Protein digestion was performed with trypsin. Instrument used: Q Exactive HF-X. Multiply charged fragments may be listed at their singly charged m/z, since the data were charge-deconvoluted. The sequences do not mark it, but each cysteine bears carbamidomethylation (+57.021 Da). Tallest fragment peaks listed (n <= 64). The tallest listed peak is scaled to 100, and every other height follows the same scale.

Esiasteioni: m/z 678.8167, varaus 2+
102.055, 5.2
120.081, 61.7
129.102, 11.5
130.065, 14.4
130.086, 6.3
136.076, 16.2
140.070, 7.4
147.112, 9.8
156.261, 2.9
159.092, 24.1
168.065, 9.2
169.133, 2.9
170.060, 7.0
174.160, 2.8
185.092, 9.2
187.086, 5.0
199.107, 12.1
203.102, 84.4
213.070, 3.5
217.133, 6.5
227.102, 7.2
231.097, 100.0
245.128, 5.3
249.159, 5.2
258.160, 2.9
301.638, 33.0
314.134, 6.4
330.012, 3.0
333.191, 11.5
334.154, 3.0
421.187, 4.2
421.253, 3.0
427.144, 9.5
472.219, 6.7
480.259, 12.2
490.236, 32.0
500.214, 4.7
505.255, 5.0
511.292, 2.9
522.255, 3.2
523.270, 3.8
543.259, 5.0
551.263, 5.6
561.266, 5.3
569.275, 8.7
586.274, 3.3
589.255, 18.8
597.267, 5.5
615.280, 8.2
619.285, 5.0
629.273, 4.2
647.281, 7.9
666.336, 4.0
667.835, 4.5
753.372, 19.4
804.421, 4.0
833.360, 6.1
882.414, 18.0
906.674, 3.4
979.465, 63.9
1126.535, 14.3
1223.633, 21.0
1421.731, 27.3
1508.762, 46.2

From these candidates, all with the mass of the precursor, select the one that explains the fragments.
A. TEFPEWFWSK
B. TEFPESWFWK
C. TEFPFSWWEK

Candidate B: TEFPESWFWK. Matched b and y ion counts: 7 for A, 10 for B and 6 for C.

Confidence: 0.99
Fragment assignments: 147.112 (y1), 333.191 (y2), 480.259 (y3), 666.336 (y4), 753.372 (y5), 882.414 (y6), 979.465 (y7), 490.236 (y7 2+), 1126.535 (y8), 231.097 (b2), 129.102 (y1-H2O), 130.086 (y1-NH3), 619.285 (y9-H2O 2+), 203.102 (a2), 199.107 (int. PE-CO), 217.133 (int. FP-CO), 227.102 (int. PE), 245.128 (int. FP), 314.134 (int. PES), 334.154 (int. WF), 421.187 (int. SWF), 500.214 (int. PESW), 647.281 (int. PESWF), 833.360 (int. PESWFW), 102.055 (imm. E), 120.081 (imm. F), 159.092 (imm. W)